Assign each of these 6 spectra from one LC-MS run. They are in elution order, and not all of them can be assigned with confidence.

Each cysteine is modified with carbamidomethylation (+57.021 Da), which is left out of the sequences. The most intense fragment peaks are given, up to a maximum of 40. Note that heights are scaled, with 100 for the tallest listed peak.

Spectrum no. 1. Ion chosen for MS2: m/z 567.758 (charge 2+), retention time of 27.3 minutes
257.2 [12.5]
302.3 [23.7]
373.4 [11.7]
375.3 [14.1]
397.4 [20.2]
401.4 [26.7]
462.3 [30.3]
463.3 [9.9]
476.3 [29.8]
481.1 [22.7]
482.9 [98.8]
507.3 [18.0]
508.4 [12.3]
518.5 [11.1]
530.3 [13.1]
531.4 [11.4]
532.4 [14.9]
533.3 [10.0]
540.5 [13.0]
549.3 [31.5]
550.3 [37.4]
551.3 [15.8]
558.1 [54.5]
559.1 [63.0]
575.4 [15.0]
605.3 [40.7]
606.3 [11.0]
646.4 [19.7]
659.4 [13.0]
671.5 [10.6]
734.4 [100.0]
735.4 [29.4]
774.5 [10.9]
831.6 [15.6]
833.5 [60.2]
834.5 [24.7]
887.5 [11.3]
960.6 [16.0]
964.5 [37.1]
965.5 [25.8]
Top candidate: VAMVEEN(deam)GER
Reliability: 98%
Protein: NudC domain-containing protein 3 (Nudcd3, Q8R1N4) | Position in protein: 228-237 | Precursor neutral mass: 1133.501 Da
Fragment matches:
- 302.3: b3+
- 373.4: a4+
- 401.4: b4+
- 476.3: y4+
- 482.9: y8++
- 518.5: y9++
- 530.3: b5+
- 559.1: precursor-H2O++
- 605.3: y5+
- 606.3: y5+ isotope
- 659.4: b6+
- 734.4: y6+
- 735.4: y6+ isotope
- 774.5: b7+
- 831.6: b8+
- 833.5: y7+
- 834.5: y7+ isotope
- 960.6: b9+
- 964.5: y8+
- 965.5: y8+ isotope

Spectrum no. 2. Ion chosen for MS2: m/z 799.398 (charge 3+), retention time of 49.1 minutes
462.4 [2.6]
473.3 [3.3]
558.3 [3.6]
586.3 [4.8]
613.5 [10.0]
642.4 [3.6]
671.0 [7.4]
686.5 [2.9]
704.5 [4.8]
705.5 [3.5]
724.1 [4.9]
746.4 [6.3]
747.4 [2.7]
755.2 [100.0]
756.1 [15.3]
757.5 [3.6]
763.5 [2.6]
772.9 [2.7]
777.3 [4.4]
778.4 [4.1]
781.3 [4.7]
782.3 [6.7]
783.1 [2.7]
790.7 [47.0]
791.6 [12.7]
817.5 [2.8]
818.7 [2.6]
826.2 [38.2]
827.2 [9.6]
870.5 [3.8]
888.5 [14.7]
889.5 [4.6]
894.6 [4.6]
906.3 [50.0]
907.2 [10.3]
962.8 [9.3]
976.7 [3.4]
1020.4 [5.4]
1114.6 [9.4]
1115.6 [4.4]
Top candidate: LDEDLCAAPAN(deam)GGSVSRPPVTLR
Reliability: 40%
Alternative assignments: something else, probability 60%
Precursor neutral mass: 2395.172 Da
Fragment matches:
- 473.3: b4+
- 613.5: y12++
- 671.0: y13++
- 746.4: b6+
- 747.4: b6+ isotope
- 755.2: y15++
- 790.7: y16++
- 817.5: b7+
- 826.2: y17++
- 870.5: b8-H2O+
- 888.5: b8+
- 889.5: b8+ isotope
- 906.3: y18++ or b18++
- 962.8: y19++

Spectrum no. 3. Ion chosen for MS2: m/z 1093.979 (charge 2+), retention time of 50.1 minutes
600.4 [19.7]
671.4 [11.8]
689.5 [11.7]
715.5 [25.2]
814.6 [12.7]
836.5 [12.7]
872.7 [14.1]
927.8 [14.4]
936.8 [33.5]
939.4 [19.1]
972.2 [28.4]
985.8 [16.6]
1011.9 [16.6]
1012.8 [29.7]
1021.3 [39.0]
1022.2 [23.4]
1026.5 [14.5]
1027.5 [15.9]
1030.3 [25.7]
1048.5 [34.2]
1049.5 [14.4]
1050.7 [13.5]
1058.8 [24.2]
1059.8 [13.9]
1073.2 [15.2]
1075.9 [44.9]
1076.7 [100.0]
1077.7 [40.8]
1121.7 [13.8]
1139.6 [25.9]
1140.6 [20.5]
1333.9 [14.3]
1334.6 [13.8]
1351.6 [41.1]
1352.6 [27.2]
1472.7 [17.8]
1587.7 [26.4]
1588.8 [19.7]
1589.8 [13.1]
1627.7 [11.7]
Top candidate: FPAEDEFPDLSSHN(deam)NHMAK
Reliability: 85%
Alternative assignments: FPAEDEFPDLSSHNN(deam)HMAK, probability 10%
The site of the modification is ambiguous.
Protein: Creatine kinase B-type (Ckb, Q04447) | Position in protein: 14-32 | Precursor neutral mass: 2185.943 Da
Fragment matches (first sequence):
- 600.4: y5+
- 671.4: b6-H2O+
- 814.6: y14++
- 836.5: b7+
- 936.8: y16++
- 939.4: y8+
- 972.2: y17++
- 1021.3: b18++
- 1026.5: y9+
- 1048.5: b9+
- 1049.5: b9+ isotope
- 1121.7: y10-H2O+
- 1139.6: y10+
- 1140.6: y10+ isotope
- 1334.6: y12-NH3+
- 1351.6: y12+
- 1352.6: y12+ isotope
- 1472.7: b13+
- 1587.7: b14+
- 1588.8: b14+ isotope
- 1627.7: y14+

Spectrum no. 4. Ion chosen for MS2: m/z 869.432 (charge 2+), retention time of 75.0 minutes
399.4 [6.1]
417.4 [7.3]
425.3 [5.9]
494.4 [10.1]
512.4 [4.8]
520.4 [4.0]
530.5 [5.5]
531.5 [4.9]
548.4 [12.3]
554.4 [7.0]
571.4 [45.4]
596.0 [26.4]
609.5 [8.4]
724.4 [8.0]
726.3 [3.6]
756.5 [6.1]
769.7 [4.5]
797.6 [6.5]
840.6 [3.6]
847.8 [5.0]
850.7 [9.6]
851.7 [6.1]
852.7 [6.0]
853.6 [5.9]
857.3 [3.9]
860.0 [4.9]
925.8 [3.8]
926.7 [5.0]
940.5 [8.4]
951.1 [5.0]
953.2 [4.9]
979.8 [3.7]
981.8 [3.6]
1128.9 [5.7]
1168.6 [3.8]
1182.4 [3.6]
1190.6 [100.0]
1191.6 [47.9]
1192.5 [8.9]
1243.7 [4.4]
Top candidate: GPLSEAELALFDPYSK isolated at M+1
Reliability: 25%
Alternative assignments: something else, probability 75%
Precursor neutral mass: 1736.849 Da (M+1 peak)
Fragment matches:
- 494.4: y4+
- 609.5: y5+
- 756.5: y6+
- 797.6: b8+
- 850.7: b9-H2O+
- 851.7: b9-H2O+ isotope
- 860.0: precursor-H2O++
- 940.5: y8+
- 981.8: b10+
- 1128.9: b11+
- 1243.7: b12+

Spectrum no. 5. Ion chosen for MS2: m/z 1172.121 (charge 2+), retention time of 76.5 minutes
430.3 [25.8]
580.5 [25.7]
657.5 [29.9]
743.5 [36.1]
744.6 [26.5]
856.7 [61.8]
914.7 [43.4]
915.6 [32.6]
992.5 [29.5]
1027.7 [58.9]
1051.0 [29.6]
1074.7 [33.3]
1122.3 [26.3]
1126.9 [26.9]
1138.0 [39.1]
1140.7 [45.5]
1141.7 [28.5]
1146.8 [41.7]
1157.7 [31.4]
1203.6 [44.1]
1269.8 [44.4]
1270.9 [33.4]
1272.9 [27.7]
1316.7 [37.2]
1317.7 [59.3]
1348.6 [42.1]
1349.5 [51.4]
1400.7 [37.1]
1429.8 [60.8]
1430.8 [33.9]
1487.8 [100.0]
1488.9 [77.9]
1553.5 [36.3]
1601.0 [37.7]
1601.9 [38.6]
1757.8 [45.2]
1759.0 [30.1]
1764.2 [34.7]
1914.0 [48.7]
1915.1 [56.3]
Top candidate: LSLHEYLSMELLQEAGVSVPK
Reliability: 99%
Protein: Succinate--CoA ligase [ADP-forming] subunit beta, mitochondrial (Sucla2, Q9Z2I9) | Position in protein: 53-73 | Precursor neutral mass: 2342.227 Da | Termini: one end was not made by the enzyme
Fragment matches:
- 430.3: y4+
- 580.5: b5+
- 657.5: y7+
- 743.5: b6+
- 856.7: b7+
- 914.7: y9+
- 915.6: y9+ isotope
- 1027.7: y10+
- 1051.0: b19++
- 1074.7: b9+
- 1140.7: y11+
- 1141.7: y11+ isotope
- 1203.6: b10+
- 1269.8: y12+
- 1270.9: y12+ isotope
- 1316.7: b11+
- 1400.7: y13+
- 1429.8: b12+
- 1430.8: b12+ isotope
- 1487.8: y14+
- 1488.9: y14+ isotope
- 1601.0: y15+
- 1601.9: y15+ isotope
- 1757.8: b15+
- 1764.2: y16+
- 1914.0: b17+
- 1915.1: b17+ isotope

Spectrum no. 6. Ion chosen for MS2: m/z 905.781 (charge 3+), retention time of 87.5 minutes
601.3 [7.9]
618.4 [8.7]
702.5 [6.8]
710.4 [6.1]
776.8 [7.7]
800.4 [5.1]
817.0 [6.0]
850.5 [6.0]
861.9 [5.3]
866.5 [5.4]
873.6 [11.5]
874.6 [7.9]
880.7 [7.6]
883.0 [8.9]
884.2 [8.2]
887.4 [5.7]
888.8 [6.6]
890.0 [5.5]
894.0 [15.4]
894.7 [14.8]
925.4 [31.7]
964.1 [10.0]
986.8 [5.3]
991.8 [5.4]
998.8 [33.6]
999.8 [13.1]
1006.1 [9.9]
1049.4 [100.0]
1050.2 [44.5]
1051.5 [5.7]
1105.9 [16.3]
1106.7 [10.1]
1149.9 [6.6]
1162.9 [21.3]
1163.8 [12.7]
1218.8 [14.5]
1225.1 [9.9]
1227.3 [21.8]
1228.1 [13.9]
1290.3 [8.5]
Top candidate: FNENITFGQLGTFTHN(deam)MLAFGLNK
Reliability: 55%
Alternative assignments: FNENITFGQLGTFTHNMLAFGLN(deam)K, probability 20%; something else, probability 25%
The site of the modification is ambiguous.
Precursor neutral mass: 2714.321 Da
Fragment matches (first sequence):
- 601.3: b5-NH3+
- 618.4: b5+
- 866.5: b7+
- 925.4: y17++
- 998.8: y18++
- 1049.4: y19++
- 1105.9: y20++
- 1218.8: y22-H2O++

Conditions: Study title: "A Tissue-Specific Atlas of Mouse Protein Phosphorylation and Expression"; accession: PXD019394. Organism(s): Mus musculus. Part of a tissue atlas of mouse protein expression and phosphorylation across nine tissues. These runs hold brain protein expression profiled by GeLC-MS, with 12 gel slices, and testis phosphoproteome profiled by SCX fractionation and IMAC enrichment, with 12 fractions each injected twice. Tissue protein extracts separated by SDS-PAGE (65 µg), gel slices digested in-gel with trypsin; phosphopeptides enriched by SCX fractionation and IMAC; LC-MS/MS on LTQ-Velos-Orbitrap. The sample: run type: fraction series; material: brain; extract: whole proteome, in-gel tryptic digest; fraction: 8. The protease here was trypsin. Frag. method: CID. Low-resolution MS/MS; allow 0.5 m/z on fragment masses.